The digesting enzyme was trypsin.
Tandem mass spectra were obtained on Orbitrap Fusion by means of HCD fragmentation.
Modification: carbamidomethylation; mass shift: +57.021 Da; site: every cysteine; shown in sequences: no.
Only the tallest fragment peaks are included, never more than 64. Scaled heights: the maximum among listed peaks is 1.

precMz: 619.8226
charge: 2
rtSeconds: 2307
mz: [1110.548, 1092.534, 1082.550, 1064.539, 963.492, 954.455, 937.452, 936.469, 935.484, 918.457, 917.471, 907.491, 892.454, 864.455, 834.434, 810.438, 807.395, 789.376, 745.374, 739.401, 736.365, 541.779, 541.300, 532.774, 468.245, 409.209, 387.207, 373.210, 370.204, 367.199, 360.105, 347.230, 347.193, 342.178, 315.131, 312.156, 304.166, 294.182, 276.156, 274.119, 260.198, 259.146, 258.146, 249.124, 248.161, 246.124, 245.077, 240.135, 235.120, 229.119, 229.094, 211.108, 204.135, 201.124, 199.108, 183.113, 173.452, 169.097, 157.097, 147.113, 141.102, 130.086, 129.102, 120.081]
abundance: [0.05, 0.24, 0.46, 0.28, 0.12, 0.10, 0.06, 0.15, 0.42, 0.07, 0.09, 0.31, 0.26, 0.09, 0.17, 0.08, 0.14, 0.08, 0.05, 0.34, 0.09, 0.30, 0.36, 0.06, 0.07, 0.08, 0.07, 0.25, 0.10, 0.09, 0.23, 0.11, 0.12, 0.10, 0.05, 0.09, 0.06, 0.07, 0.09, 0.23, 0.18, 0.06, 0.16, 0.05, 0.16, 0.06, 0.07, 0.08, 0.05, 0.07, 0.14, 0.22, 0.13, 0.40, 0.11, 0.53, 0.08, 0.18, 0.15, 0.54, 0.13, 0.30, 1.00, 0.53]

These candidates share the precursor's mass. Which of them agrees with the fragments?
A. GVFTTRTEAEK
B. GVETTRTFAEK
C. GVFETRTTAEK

A
The number of matched b and y ions is 14 for A, 10 for B and 12 for C.

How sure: very high, 99%
What each peak is: y1 at 147.113, y2 at 276.156, y3 at 347.193, y6^2 at 367.199, y7 at 834.434, y8 at 935.484, y8^2 at 468.245, y9 at 1082.550, y9^2 at 541.779, b2 at 157.097, b3 at 304.166, b8 at 892.454, b9 at 963.492, b10 at 1092.534, y1-NH3 at 130.086, y2-H2O at 258.146, y7-NH3^2 at 409.209, y8-H2O at 917.471, y8-NH3 at 918.457, y9-H2O at 1064.539, y9-H2O^2 at 532.774, b4-H2O at 387.207, a2 at 129.102, a8 at 864.455, internal FT at 249.124, Imm-F at 120.081